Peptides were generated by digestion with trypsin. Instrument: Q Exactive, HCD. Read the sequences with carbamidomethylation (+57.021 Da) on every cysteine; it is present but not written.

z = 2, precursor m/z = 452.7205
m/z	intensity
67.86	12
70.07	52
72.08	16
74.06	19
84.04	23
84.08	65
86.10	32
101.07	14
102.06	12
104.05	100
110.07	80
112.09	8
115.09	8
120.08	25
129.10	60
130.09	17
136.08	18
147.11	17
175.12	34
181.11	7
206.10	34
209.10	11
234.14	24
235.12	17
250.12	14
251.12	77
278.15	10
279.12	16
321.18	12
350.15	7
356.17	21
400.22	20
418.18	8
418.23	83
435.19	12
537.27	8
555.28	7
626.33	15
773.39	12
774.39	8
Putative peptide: MFAHPSSK
Assignment confidence: near certain, 99%
Modifications: none; Molecular formula: C40H61N11O11S; Share of listed intensity explained: 74%; Bonds covered: 7 of 7; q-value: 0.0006; Observed mass: 903.426 Da; Peptide ends: one end was not made by the enzyme; Residues whose order the peaks leave open: none
Peak identities: 70.07 imm. P, 84.08 imm. K-NH3, 104.05 imm. M, 110.07 imm. H, 120.08 imm. F, 129.10 y1-H2O, 130.09 y1-NH3, 147.11 y1, 181.11 internal AH-CO, 209.10 internal AH, 234.14 y2, 235.12 internal HP, 251.12 a2, 278.15 y5^2, 279.12 b2, 321.18 y3, 350.15 b3, 356.17 internal FAH, 400.22 y4-H2O, 418.23 y4, 537.27 y5-H2O, 555.28 y5, 626.33 y6, 773.39 y7